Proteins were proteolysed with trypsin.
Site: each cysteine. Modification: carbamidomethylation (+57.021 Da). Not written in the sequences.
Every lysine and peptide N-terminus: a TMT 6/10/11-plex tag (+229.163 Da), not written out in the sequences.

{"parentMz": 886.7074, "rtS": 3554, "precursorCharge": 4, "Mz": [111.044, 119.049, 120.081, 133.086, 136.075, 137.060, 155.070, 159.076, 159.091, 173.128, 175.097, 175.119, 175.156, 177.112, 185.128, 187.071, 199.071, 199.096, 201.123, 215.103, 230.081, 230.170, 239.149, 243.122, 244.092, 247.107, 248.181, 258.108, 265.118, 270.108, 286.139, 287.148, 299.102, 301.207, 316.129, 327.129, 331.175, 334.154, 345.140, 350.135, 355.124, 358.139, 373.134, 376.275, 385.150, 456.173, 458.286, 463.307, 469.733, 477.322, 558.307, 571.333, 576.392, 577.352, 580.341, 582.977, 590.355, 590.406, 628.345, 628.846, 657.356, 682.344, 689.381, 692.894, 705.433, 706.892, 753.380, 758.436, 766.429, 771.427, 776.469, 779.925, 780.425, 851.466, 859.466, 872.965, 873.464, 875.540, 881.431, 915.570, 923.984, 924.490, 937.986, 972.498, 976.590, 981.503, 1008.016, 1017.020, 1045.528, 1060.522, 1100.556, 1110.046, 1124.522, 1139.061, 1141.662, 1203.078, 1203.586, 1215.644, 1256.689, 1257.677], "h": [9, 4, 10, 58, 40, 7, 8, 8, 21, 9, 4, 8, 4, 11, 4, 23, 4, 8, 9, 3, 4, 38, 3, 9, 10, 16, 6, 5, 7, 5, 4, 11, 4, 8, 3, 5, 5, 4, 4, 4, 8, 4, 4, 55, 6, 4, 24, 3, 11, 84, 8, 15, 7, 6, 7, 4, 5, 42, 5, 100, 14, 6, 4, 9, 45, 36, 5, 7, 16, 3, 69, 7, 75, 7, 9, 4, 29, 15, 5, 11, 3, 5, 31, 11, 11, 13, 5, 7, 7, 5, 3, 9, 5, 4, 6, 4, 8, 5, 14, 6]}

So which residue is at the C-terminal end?
Lysine, K.

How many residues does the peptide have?
It has 27 residues.

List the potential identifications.
* AAGEKPEN[Deamidated]GVFWESAGEGEYTVADITK: very high, 99%

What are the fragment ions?
y1 +K 376.28
y2 +T 477.32
y3 +I 590.41
y4 +D 705.43
y5 +A 776.47
y6 +V 875.54
y7 +T 976.59
b1 +A 301.21
b4 +AGE 558.31
b5 +K 915.57
b5^2 458.29
b7 +PE 1141.66
b7^2 571.33
b8 +N[Deamidated] 1256.69
b8^2 628.85
b9^2 +G 657.36
b10^2 +V 706.89
b11^2 +F 780.43
b12^2 +W 873.46
b13^2 +E 937.99
b14^2 +S 981.50
b15^2 +A 1017.02
b16^2 +G 1045.53
b17^2 +E 1110.05
b19^2 +GE 1203.08
b11-H2O^2 771.43
b14-H2O^2 972.50
b15-H2O^2 1008.02
internal-SA 159.08
internal-TV-CO 173.13
internal-GE 187.07
internal-TV 201.12
internal-GEG 244.09
internal-YT-H2O 247.11
internal-AGE 258.11
internal-YT 265.12
internal-VAD 286.14
internal-WE 316.13
internal-FW 334.15
internal-ESAG 345.14
internal-GEY 350.14
internal-GEGE 373.13
immonium F 120.08
immonium Y 136.08
immonium W 159.09
cleaved tag 230.17
b19^2 M+1 1203.59

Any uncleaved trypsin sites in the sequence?
The peptide contains none.

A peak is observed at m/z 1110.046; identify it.
m/z 1110.046: b17^2, the first 17 residues (AAGEKPENGVFWESAGE), charge 2+.

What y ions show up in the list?
y1, y2, y3, y4, y5, y6 and y7.